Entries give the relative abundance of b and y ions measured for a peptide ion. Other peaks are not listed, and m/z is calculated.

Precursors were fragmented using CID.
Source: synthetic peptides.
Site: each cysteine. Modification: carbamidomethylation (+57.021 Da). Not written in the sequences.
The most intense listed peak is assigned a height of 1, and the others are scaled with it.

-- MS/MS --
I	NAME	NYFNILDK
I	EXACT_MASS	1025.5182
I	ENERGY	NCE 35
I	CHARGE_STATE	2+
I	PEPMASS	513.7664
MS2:
1. 147.113   0.003 <y1>
2. 262.140   0.050 <y2>
3. 278.114   0.226 <b2>
4. 301.679   0.001 <y5 2+>
5. 375.213   0.043 <y6 2+>
6. 375.224   0.043 <y3>
7. 425.182   0.076 <b3>
8. 456.745   0.082 <y7 2+>
9. 488.308   0.026 <y4>
10. 539.225   0.008 <b4>
11. 602.351   0.147 <y5>
12. 652.309   0.022 <b5>
13. 749.419   1.000 <y6>
14. 765.393   0.032 <b6>
15. 880.420   0.022 <b7>
16. 912.483   0.017 <y7>

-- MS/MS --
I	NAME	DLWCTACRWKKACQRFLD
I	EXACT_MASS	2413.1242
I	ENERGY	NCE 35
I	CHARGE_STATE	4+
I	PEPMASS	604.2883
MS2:
1. 229.118   0.578 <b2>
2. 247.129   0.033 <y2>
3. 275.653   0.007 <y4 2+>
4. 339.682   0.031 <y5 2+>
5. 346.511   0.023 <y8 3+>
6. 389.210   0.031 <y9 3+>
7. 394.197   0.021 <y3>
8. 415.198   0.271 <b3>
9. 419.697   0.018 <y6 2+>
10. 451.236   0.028 <y10 3+>
11. 455.216   0.025 <y7 2+>
12. 459.878   0.030 <b10 3+>
13. 502.576   0.098 <b11 3+>
14. 503.270   0.203 <y11 3+>
15. 519.263   0.288 <y8 2+>
16. 526.255   0.078 <b12 3+>
17. 532.226   0.109 <b8 2+>
18. 550.298   0.114 <y4>
19. 579.599   0.052 <b13 3+>
20. 583.311   0.169 <y9 2+>
21. 613.975   1.000 <y14 3+>
22. 622.285   0.035 <b14 3+>
23. 625.266   0.022 <b9 2+>
24. 676.276   0.242 <b5>
25. 676.351   0.242 <y10 2+>
26. 678.357   0.120 <y5>
27. 689.313   0.058 <b10 2+>
28. 747.313   0.081 <b6>
29. 767.040   0.299 <y17 3+>
30. 788.879   0.047 <b12 2+>
31. 834.417   0.112 <y12 2+>
32. 838.388   0.108 <y6>
33. 868.895   0.025 <b13 2+>
34. 869.935   0.067 <y13 2+>
35. 907.344   0.013 <b7>
36. 909.425   0.241 <y7>
37. 920.459   0.254 <y14 2+>
38. 1000.474   0.066 <y15 2+>
39. 1037.520   0.102 <y8>
40. 1063.445   0.008 <b8>
41. 1093.514   0.002 <y16 2+>
42. 1249.524   0.004 <b9>
43. 1351.694   0.001 <y10>

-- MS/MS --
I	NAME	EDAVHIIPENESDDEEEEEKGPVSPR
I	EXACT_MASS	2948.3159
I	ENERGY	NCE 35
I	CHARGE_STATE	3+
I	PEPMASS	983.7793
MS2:
1. 316.114   0.002 <b3>
2. 333.166   0.003 <b6 2+>
3. 359.204   0.023 <y3>
4. 370.724   0.018 <y7 2+>
5. 389.708   0.002 <b7 2+>
6. 415.182   0.005 <b4>
7. 435.246   0.011 <y8 2+>
8. 438.235   0.001 <b8 2+>
9. 458.272   0.005 <y4>
10. 552.241   0.066 <b5>
11. 555.325   0.053 <y5>
12. 564.288   0.010 <y10 2+>
13. 612.346   0.173 <y6>
14. 624.299   0.005 <b11 2+>
15. 628.810   0.021 <y11 2+>
16. 665.325   0.157 <b6>
17. 667.815   0.011 <b12 2+>
18. 693.331   0.040 <y12 2+>
19. 725.328   0.006 <b13 2+>
20. 740.441   0.066 <y7>
21. 750.844   0.056 <y13 2+>
22. 778.409   0.180 <b7>
23. 847.363   0.013 <b15 2+>
24. 851.874   0.024 <y15 2+>
25. 869.484   0.046 <y8>
26. 875.462   0.012 <b8>
27. 911.884   0.018 <b16 2+>
28. 916.395   0.017 <y16 2+>
29. 973.417   0.043 <y17 2+>
30. 998.527   0.028 <y9>
31. 1004.505   0.013 <b9>
32. 1037.938   0.013 <y18 2+>
33. 1040.927   0.009 <b18 2+>
34. 1086.464   1.000 <y19 2+>
35. 1105.448   0.021 <b19 2+>
36. 1118.548   0.004 <b10>
37. 1127.569   0.023 <y10>
38. 1143.006   0.645 <y20 2+>
39. 1198.006   0.010 <b21 2+>
40. 1246.533   0.004 <b22 2+>
41. 1247.590   0.010 <b11>
42. 1256.612   0.016 <y11>
43. 1268.078   0.185 <y22 2+>
44. 1296.067   0.018 <b23 2+>
45. 1317.612   0.006 <y23 2+>
46. 1334.622   0.008 <b12>
47. 1339.583   0.022 <b24 2+>
48. 1353.130   0.002 <y24 2+>
49. 1385.654   0.037 <y12>
50. 1388.109   0.002 <b25 2+>
51. 1449.649   0.021 <b13>
52. 1500.681   0.023 <y13>
53. 1564.676   0.014 <b14>
54. 1693.719   0.008 <b15>
55. 1702.740   0.008 <y15>
56. 1822.761   0.011 <b16>
57. 1831.783   0.002 <y16>
58. 1945.826   0.001 <y17>
59. 1951.804   0.006 <b17>

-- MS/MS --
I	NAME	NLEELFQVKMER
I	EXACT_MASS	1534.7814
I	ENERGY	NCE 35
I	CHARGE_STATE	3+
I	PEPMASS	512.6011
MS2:
1. 175.119   0.008 <y1>
2. 218.105   0.002 <y3 2+>
3. 228.134   0.125 <b2>
4. 282.152   0.006 <y4 2+>
5. 304.162   0.002 <y2>
6. 331.686   0.008 <y5 2+>
7. 357.177   0.066 <b3>
8. 395.716   0.021 <y6 2+>
9. 435.202   0.104 <y3>
10. 469.250   0.118 <y7 2+>
11. 486.219   0.024 <b4>
12. 525.792   0.105 <y8 2+>
13. 551.301   0.018 <b9 2+>
14. 563.297   0.002 <y4>
15. 590.313   0.360 <y9 2+>
16. 599.304   0.016 <b5>
17. 654.834   1.000 <y10 2+>
18. 662.365   0.002 <y5>
19. 681.342   0.002 <b11 2+>
20. 711.376   0.017 <y11 2+>
21. 746.372   0.006 <b6>
22. 790.424   0.002 <y6>
23. 874.430   0.002 <b7>
24. 937.492   0.001 <y7>
25. 973.499   0.002 <b8>
26. 1101.594   0.001 <b9>

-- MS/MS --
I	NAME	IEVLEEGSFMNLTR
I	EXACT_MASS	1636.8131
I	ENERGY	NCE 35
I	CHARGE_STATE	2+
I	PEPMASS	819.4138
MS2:
1. 243.134   0.213 <b2>
2. 276.167   0.238 <y2>
3. 342.202   0.350 <b3>
4. 389.251   0.371 <y3>
5. 455.286   0.275 <b4>
6. 463.232   0.057 <y8 2+>
7. 503.294   0.607 <y4>
8. 527.753   0.037 <y9 2+>
9. 584.329   0.319 <b5>
10. 634.334   0.609 <y5>
11. 648.816   0.197 <y11 2+>
12. 713.372   1.000 <b6>
13. 770.393   0.502 <b7>
14. 781.403   0.470 <y6>
15. 857.425   0.343 <b8>
16. 868.435   0.260 <y7>
17. 925.456   0.745 <y8>
18. 1004.494   0.454 <b9>
19. 1054.499   0.445 <y9>
20. 1135.534   0.365 <b10>
21. 1249.577   0.101 <b11>
22. 1296.625   0.112 <y11>
23. 1362.661   0.243 <b12>
24. 1395.694   0.412 <y12>
25. 1463.709   0.135 <b13>

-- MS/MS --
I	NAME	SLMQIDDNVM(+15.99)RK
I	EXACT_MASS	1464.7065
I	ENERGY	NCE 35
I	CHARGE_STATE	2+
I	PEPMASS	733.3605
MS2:
1. 303.214   0.124 <y2>
2. 332.164   0.363 <b3>
3. 389.697   0.015 <y6 2+>
4. 447.211   0.021 <y7 2+>
5. 450.249   0.145 <y3>
6. 460.222   0.197 <b4>
7. 549.318   0.143 <y4>
8. 567.782   0.260 <y9 2+>
9. 573.307   0.222 <b5>
10. 633.302   0.978 <y10 2+>
11. 660.308   0.202 <b11 2+>
12. 663.361   1.000 <y5>
13. 688.333   0.324 <b6>
14. 689.844   0.155 <y11 2+>
15. 778.388   0.573 <y6>
16. 803.360   0.206 <b7>
17. 893.415   0.593 <y7>
18. 917.403   0.031 <b8>
19. 1006.499   0.448 <y8>
20. 1016.472   0.046 <b9>
21. 1134.557   0.183 <y9>
22. 1163.507   0.029 <b10>
23. 1265.598   0.056 <y10>
24. 1319.608   0.127 <b11>
25. 1378.682   0.003 <y11>

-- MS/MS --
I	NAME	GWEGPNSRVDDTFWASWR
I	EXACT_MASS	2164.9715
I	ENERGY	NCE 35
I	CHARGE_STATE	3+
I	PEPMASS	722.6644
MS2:
1. 224.619   0.006 <y3 2+>
2. 244.108   0.144 <b2>
3. 260.137   0.021 <y4 2+>
4. 353.177   0.048 <y5 2+>
5. 361.198   0.046 <y2>
6. 373.151   0.052 <b3>
7. 426.711   0.038 <y6 2+>
8. 430.172   0.033 <b4>
9. 442.704   0.017 <b8 2+>
10. 448.230   0.137 <y3>
11. 477.235   0.036 <y7 2+>
12. 492.238   0.046 <b9 2+>
13. 519.267   0.291 <y4>
14. 527.225   0.039 <b5>
15. 549.752   0.056 <b10 2+>
16. 592.262   0.092 <y9 2+>
17. 607.265   0.102 <b11 2+>
18. 641.796   0.181 <y10 2+>
19. 657.789   0.169 <b12 2+>
20. 705.347   1.000 <y5>
21. 728.300   0.017 <b7>
22. 763.363   0.069 <y12 2+>
23. 820.384   0.052 <y13 2+>
24. 824.363   0.262 <b14 2+>
25. 852.415   0.117 <y6>
26. 859.882   0.204 <b15 2+>
27. 868.911   0.272 <y14 2+>
28. 884.401   0.042 <b8>
29. 897.421   0.915 <y15 2+>
30. 903.398   0.062 <b16 2+>
31. 953.463   0.185 <y7>
32. 961.943   0.758 <y16 2+>
33. 983.469   0.079 <b9>
34. 996.437   0.063 <b17 2+>
35. 1054.982   0.026 <y17 2+>
36. 1068.490   0.038 <y8>
37. 1098.496   0.019 <b10>
38. 1183.517   0.037 <y9>
39. 1213.523   0.023 <b11>
40. 1282.585   0.007 <y10>
41. 1314.571   0.013 <b12>
42. 1461.639   0.021 <b13>